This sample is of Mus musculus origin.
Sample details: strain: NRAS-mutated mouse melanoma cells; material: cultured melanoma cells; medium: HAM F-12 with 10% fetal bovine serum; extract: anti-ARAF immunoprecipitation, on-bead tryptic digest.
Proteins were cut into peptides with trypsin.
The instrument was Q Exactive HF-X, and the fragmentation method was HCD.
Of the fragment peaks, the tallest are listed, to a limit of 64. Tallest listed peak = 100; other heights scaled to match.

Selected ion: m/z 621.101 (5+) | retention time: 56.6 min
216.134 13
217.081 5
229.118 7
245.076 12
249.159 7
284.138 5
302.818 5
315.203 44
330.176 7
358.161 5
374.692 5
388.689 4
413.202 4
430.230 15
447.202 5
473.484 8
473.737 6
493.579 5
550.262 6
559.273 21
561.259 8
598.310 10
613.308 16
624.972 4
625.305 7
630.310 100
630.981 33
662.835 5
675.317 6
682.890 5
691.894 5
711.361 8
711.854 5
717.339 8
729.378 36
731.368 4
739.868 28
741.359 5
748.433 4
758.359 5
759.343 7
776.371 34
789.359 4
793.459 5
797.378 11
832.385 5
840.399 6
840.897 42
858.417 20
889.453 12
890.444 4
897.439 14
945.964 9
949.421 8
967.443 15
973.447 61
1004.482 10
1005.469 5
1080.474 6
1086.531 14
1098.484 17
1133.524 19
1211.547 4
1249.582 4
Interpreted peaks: 598.31 = y10++ | 662.84 = y11++ | 739.87 = y13++ | 493.58 = y13+++ | 797.38 = y14++ | 897.44 = y16++ | 945.96 = y17++ | 630.98 = y17+++ | 741.36 = y20+++ | 630.31 = b6 | 717.34 = b7 | 967.44 = b9 | 1098.48 = b10 | 1211.55 = b11 | 711.36 = b13++ | 840.90 = b16++ | 731.37 = y13-NH3++ | 949.42 = b9-H2O | 1080.47 = b10-H2O | 832.39 = b16-NH3++ | 973.45 = b19-H2O++ | 216.13 = a2 | 217.08 = ES internal | 413.20 = PLSD internal
Call: KDGESLSYSMLPLSDGPEGSHNRPQMIR
Est. probability: 90%
Molecular formula: C130H209N39O45S2
Explained intensity: 51%
Bonds covered: 13 of 27
Protein's organism: Mus musculus
Precursor neutral mass: 3100.469 Da
Order not fixed by the main ion series: K1-L6, G19-R28
Probably mixed in: SKNPWYIDEVAEDPAK (3+, m/z 621.30): 315.20 = y3 | 330.18 = b3 | 430.23 = y4 | 559.27 = y5 | 613.31 = b5 | 729.38 = y7 | 776.37 = b6 | 858.42 = y8 | 889.45 = b7 | 1004.48 = b8 | 1086.53 = y10 | 1133.52 = b9